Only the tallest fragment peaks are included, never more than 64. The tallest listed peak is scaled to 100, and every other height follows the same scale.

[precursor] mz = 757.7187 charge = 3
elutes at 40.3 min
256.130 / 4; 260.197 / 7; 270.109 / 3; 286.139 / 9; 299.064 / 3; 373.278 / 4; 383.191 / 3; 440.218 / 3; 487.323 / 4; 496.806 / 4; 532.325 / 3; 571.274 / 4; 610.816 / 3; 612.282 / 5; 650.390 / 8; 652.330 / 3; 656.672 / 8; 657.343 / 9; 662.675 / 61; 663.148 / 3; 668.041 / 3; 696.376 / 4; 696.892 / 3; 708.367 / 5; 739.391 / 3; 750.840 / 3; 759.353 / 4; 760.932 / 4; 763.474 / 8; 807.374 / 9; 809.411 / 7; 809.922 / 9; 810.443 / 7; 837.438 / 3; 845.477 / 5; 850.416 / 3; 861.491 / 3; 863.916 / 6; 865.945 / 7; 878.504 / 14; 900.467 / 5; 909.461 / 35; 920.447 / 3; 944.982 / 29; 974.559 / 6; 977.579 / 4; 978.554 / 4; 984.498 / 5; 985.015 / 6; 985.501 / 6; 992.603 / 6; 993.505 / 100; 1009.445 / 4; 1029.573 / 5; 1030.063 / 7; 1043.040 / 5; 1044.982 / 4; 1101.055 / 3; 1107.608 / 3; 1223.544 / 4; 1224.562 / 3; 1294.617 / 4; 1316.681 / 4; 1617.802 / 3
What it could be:
#1 ADVPASLSDVTSEVDIYNLLK, carrying a sodium ion in place of a proton (+21.982 Da) at an undetermined site (good, 90%)
Taxon: Myxococcus xanthus
Annotated peaks: 256.130 is internal-PAS, 260.197 is y2, 286.139 is b3, 373.278 is y3, 383.191 is b4, 487.323 is y4, 571.274 is internal-PASLSD, 650.390 is y5, 662.675 is y18+++, 708.367 is y12++, 763.474 is y6, 809.411 is y14++, 865.945 is y15++, 878.504 is y7, 900.467 is y16-H2O++, 909.461 is y16++, 944.982 is y17++, 977.579 is y8, 984.498 is y18-H2O++, 993.505 is y18++, 1043.040 is y19++, 1316.681 is y11, 1617.802 is y14

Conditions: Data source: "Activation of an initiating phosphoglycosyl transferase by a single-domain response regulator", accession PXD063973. The analysed material came from Myxococcus xanthus DK 1622. The sample: strain: DK1622 background; material: cells. Proteolysis was carried out with trypsin. Note that the data were acquired on Orbitrap Exploris 480 with HCD fragmentation.